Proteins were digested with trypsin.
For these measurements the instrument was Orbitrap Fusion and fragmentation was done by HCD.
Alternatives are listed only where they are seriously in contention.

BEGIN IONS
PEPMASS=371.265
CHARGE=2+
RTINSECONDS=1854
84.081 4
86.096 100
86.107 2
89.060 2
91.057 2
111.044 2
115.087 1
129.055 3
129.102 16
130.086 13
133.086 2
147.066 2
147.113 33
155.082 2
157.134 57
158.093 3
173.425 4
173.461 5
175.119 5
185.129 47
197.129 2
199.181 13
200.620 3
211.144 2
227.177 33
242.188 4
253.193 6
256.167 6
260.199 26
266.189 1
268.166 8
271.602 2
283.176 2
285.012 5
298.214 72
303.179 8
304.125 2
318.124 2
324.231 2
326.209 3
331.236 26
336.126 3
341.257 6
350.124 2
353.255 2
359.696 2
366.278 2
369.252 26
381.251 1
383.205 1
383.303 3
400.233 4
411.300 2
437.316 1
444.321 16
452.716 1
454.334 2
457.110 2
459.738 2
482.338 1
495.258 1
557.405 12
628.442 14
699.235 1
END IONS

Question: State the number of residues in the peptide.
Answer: 7 residues in total.

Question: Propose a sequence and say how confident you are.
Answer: LALLAIK 0.99

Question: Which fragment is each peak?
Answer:
147.113  y(1)
260.199  y(2)
331.236  y(3)
444.321  y(4)
557.405  y(5)
628.442  y(6)
185.129  b(2)
298.214  b(3)
411.300  b(4)
482.338  b(5)
129.102  y(1)-H2O
130.086  y(1)-NH3
242.188  y(2)-H2O
157.134  a(2)
383.303  a(4)
199.181  internal LL-CO
227.177  internal LL
369.252  internal ALLA
84.081  imm K-NH3
86.096  imm L/I

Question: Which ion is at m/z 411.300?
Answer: m/z 411.300 represents b(4), namely the first 4 residues (LALL), charge 1+.

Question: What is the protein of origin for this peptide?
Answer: 4-hydroxy-3-methylbut-2-en-1-yl diphosphate synthase (flavodoxin) (ispG, Q8RG40), residues 86 to 92.

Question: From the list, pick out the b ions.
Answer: b2, b3, b4 and b5.

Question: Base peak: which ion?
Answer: You are looking at imm L/I at m/z 86.096, which corresponds to the immonium ion of leucine or isoleucine.